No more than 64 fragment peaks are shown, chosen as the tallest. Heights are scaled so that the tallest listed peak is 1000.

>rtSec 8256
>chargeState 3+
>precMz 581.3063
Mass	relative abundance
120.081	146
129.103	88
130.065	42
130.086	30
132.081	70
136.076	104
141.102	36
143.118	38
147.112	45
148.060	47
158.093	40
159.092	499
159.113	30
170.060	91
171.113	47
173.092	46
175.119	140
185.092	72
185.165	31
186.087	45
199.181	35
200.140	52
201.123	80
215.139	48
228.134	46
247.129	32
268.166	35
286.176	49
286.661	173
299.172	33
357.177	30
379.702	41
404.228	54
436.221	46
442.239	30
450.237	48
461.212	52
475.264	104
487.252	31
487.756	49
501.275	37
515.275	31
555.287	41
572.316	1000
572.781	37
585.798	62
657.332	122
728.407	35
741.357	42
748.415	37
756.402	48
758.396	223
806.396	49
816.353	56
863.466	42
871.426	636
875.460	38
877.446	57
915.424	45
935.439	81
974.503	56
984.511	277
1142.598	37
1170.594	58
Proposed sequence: IRGDGTGVDIWPATQR
Conf.: confident
PTMs: none
Molecular formula: C75H120N24O24
Calculated monoisotopic mass: 1740.8907 Da
Bond coverage: 10 of 15
Observed mass: 1740.897 Da
Peptide ends: one end was not made by the enzyme
Marked peaks:
y5+ 572.316
b9+ 871.426
immonium W 159.092
b10+ 984.511
y6+ 758.396
y5++ 286.661
y1+ 175.119
b7+ 657.332
y4+ 475.264
b11++ 585.798
b11+ 1170.594
y3+ 404.228
y15-NH3++ 806.396
b8+ 756.402
b9++ 436.221
internal AT 173.092
y5-NH3+ 555.287
y6++ 379.702
y1-NH3+ 158.093
y10+ 1142.598
a8+ 728.407
b4+ 442.239

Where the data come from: The proteins were cleaved with trypsin. MS instrument: Q Exactive | fragmentation: HCD.